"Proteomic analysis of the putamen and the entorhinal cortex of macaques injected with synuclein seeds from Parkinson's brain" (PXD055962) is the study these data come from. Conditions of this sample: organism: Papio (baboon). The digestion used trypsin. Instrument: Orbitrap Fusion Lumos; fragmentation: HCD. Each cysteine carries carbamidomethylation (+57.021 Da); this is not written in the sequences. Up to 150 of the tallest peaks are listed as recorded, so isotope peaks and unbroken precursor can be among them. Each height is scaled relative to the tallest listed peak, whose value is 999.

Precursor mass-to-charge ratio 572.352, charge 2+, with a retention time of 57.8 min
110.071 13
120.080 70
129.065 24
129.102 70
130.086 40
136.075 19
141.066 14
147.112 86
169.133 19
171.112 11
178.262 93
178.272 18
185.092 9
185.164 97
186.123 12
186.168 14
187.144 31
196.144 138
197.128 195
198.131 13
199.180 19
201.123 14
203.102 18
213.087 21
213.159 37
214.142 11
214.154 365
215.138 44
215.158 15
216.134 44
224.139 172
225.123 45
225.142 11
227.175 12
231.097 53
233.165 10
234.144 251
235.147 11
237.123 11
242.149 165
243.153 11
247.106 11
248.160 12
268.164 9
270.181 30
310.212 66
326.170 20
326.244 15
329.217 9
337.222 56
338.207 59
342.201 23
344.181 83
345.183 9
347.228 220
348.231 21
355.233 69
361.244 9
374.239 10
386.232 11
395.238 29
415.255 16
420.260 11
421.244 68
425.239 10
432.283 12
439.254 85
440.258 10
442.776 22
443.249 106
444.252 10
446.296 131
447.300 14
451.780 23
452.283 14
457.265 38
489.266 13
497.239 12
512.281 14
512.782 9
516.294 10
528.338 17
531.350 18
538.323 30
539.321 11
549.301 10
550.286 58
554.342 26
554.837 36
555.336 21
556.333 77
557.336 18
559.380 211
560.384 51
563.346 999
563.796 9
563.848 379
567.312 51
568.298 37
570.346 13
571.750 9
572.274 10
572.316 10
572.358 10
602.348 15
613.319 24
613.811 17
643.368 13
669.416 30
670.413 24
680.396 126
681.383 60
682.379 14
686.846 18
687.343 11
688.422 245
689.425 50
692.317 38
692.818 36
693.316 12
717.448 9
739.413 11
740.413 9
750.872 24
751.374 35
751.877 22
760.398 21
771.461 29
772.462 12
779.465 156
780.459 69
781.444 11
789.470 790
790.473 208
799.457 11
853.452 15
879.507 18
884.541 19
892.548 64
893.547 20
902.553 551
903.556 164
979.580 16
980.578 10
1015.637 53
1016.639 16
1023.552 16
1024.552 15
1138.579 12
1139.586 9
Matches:
1) QLITELVISK	99%
Modifications: none
Chemical formula: C52H94N12O16
Monoisotopic mass: 1142.6911 Da
Bond coverage: 9 of 9
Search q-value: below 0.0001
Measured neutral mass: 1142.689 Da
Order taken from the database: none
Interpreted peaks: y1-H2O = 129.10, y1-NH3 = 130.09, y1 = 147.11, int. LV-CO = 185.16, int. LV-CO isotope = 186.17, int. IT-CO = 187.14, int. IT-H2O = 197.13, int. IT-H2O isotope = 198.13, int. LI-CO = 199.18, int. IS = 201.12, int. TE-CO = 203.10, int. TE-H2O = 213.09, int. LV = 213.16, a2 = 214.15, int. IT = 215.14, a2 isotope = 215.16, y2-H2O = 216.13, b2-H2O = 224.14, b2-NH3 = 225.12, b2-H2O isotope = 225.14, int. LI = 227.18, int. TE = 231.10, y2 = 234.14, y2 isotope = 235.15, b2 = 242.15, b2 isotope = 243.15, int. ITE-H2O = 326.17, int. LVI = 326.24, y3-H2O = 329.22, b3-H2O = 337.22, b3-NH3 = 338.21, int. ELV = 342.20, int. ITE = 344.18, int. ITE isotope = 345.18, y3 = 347.23, y3 isotope = 348.23, b3 = 355.23, y7-H2O 2+ = 386.23, y7 2+ = 395.24, b4-NH3 = 439.25, b4-NH3 isotope = 440.26, y8-H2O 2+ = 442.78, int. TELV = 443.25, int. TELV isotope = 444.25, y4 = 446.30, y4 isotope = 447.30, y8 2+ = 451.78, y8 2+ isotope = 452.28, int. LITE = 457.27, y5 = 559.38, y5 isotope = 560.38, precursor-H2O 2+ = 563.35, precursor-H2O 2+ isotope = 563.85, b5-H2O = 567.31, b5-NH3 = 568.30, b6-H2O = 680.40, b6-NH3 = 681.38, y6 = 688.42, y6 isotope = 689.43, y7-H2O = 771.46, y7-H2O isotope = 772.46, b7-H2O = 779.47, y7 = 789.47, y7 isotope = 790.47, y8-H2O = 884.54, b8-H2O = 892.55, b8-H2O isotope = 893.55, y8 = 902.55, y8 isotope = 903.56, b9-H2O = 979.58, b9-H2O isotope = 980.58, y9 = 1015.64, y9 isotope = 1016.64